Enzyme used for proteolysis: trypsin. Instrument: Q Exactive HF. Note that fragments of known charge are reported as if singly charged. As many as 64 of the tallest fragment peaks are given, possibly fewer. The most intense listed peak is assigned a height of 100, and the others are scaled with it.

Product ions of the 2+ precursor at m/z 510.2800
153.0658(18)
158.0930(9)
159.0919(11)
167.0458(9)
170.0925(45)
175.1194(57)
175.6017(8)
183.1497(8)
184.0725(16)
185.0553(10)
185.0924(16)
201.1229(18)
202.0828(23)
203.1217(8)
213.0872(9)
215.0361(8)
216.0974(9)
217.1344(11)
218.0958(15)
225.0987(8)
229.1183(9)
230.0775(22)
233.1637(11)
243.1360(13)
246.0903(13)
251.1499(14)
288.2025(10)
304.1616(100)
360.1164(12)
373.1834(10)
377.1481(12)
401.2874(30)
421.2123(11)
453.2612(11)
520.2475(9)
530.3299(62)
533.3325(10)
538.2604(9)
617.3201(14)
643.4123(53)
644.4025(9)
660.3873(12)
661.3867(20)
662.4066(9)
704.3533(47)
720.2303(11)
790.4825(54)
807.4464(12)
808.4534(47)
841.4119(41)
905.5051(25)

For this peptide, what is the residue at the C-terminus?
Arginine, written R.

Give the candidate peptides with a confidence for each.
NDFLELLR
Probability correct: 0.99
Close rivals: n/a

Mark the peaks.
158.0930 = y1-NH3 | 175.1194 = y1 | 202.0828 = a2 | 230.0775 = b2 | 288.2025 = y2 | 360.1164 = b3-NH3 | 377.1481 = b3 | 401.2874 = y3 | 453.2612 = y7++ | 530.3299 = y4 | 643.4123 = y5 | 790.4825 = y6 | 905.5051 = y7

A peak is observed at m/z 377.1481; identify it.
Ion: b3. m/z: 377.1481. Corresponds to the first 3 residues (NDF), charge 1+.

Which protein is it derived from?
DNA/RNA-binding protein KIN17 (KIN, O60870), residues 74 to 81.

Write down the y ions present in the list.
y1, y2, y3, y4, y5, y6 and y7.

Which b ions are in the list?
b2 and b3.